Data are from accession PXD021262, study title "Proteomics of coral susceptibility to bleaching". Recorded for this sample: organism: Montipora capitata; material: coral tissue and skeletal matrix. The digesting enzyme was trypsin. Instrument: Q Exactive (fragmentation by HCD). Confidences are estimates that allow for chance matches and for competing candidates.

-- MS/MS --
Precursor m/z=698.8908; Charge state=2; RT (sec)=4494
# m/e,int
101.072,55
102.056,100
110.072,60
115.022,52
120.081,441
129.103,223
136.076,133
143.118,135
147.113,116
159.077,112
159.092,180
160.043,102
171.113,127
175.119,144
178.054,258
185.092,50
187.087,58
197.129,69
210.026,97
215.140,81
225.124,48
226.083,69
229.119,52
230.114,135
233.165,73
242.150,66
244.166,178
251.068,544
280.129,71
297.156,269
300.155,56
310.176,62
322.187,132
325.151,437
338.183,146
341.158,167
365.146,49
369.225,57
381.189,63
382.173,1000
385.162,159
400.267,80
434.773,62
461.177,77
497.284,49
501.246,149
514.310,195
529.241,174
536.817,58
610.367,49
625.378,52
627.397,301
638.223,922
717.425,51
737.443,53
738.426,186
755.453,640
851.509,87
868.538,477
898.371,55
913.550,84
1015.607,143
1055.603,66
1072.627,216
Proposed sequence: [Gln->pyro-Glu]-QNVGFIQLNRPK [99%]
Matched intensity: 55%; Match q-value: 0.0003; Precursor neutral mass: 1395.767 Da; Residues whose order the peaks leave open: Q1-N2
Annotated peaks: 101.07 imm Q, 120.08 imm F, 129.10 y1-18, 147.11 y1, 226.08 b2, 242.15 int. IQ, 244.17 y2, 297.16 a3, 325.15 b3, 365.15 b4-17, 382.17 b4, 400.27 y3, 434.77 y7^2+, 497.28 y4-17, 501.25 a5, 514.31 y4, 529.24 b5, 536.82 y9^2+, 610.37 y5-17, 627.40 y5, 738.43 y6-17, 755.45 y6, 851.51 y7-17, 868.54 y7, 1015.61 y8, 1055.60 y9-17, 1072.63 y9